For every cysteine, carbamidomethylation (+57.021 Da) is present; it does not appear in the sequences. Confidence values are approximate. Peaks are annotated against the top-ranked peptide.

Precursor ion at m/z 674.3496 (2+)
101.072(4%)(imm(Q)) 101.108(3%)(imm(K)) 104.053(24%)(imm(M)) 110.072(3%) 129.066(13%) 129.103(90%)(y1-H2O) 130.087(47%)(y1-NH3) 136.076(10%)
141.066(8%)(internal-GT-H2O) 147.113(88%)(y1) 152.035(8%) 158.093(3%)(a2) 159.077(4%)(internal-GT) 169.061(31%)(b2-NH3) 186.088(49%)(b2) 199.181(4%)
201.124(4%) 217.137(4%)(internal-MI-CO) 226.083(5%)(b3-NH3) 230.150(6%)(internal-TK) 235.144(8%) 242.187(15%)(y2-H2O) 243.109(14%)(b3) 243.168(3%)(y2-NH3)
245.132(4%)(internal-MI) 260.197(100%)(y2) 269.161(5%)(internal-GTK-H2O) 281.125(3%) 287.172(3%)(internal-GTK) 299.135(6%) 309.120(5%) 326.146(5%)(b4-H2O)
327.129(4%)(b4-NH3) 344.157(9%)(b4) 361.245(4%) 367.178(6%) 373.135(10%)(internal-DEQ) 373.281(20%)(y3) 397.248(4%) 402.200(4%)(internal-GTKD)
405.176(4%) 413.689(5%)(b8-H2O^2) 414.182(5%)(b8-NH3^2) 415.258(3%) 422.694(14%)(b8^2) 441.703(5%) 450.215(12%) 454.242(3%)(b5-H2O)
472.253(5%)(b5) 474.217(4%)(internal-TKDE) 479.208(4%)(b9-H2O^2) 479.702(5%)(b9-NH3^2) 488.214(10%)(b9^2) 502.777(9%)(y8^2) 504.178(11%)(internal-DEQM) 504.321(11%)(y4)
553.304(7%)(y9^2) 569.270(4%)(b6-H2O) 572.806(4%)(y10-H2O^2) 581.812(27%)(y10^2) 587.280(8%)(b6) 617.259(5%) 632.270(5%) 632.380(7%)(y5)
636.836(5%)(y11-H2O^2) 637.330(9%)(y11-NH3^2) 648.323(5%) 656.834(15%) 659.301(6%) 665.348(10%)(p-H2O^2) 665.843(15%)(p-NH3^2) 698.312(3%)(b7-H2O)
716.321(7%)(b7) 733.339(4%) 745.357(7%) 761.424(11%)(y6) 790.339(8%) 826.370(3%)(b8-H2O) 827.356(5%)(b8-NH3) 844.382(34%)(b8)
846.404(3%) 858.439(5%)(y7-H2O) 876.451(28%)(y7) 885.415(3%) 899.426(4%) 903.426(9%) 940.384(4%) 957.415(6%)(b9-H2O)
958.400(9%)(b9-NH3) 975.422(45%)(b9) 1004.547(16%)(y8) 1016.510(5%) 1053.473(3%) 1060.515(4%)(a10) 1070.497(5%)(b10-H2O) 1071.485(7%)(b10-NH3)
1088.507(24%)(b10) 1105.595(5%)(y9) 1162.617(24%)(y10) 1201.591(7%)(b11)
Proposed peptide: GQGTKDEQMILK
Reliability: near certain
Close rivals: none found
Formula: C56H98N16O20S
Calculated mass: 1346.6864 Da
Precursor mass error: -1.3 ppm
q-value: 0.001
Source protein: Co-chaperonin GroES (groS, D8DZI5)

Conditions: Taxonomy: Segatella baroniae B14. Sample details: strain: B14; material: cells; medium: M2-B. Enzyme used for proteolysis: trypsin. Instrument: Q Exactive HF, HCD.